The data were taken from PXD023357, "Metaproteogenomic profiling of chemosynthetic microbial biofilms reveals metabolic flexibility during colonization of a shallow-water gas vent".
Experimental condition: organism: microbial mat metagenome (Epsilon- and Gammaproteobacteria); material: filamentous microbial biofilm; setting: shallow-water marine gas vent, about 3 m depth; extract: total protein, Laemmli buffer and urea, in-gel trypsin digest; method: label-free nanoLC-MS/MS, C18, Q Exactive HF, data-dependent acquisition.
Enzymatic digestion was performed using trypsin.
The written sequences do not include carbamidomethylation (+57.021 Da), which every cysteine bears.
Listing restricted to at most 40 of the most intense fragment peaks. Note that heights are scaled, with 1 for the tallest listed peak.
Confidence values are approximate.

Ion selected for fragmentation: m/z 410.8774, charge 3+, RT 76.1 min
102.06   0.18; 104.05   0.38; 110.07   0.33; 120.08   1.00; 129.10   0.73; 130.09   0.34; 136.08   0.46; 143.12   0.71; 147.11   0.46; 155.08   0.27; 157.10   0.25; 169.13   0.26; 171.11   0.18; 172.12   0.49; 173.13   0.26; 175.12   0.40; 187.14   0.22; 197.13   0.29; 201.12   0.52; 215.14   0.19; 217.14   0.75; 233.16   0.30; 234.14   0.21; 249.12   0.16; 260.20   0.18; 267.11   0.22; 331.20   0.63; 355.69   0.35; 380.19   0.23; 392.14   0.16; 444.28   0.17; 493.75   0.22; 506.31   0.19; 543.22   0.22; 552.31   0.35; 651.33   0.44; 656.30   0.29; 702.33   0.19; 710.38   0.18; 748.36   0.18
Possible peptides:
- MIFEHEIPSK (confidence 0.99)
PTMs: none; Calculated monoisotopic mass: 1229.6114 Da; Explained intensity: 49%; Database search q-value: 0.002; Measured neutral mass: 1229.610 Da; Residues the ladder does not order: M1-I2, F3-E4, H5-E6
Peak labels: 147.11 y1, 234.14 y2, 331.20 y3, 444.28 y4, 710.38 y6, 355.69 y6²⁺, 493.75 y8²⁺, 129.10 y1-H2O, 130.09 y1-NH3, 157.10 y3-H2O²⁺, 217.14 a2, 380.19 internal HEI, 543.22 internal FEHE, 102.06 imm(E), 104.05 imm(M), 110.07 imm(H), 120.08 imm(F)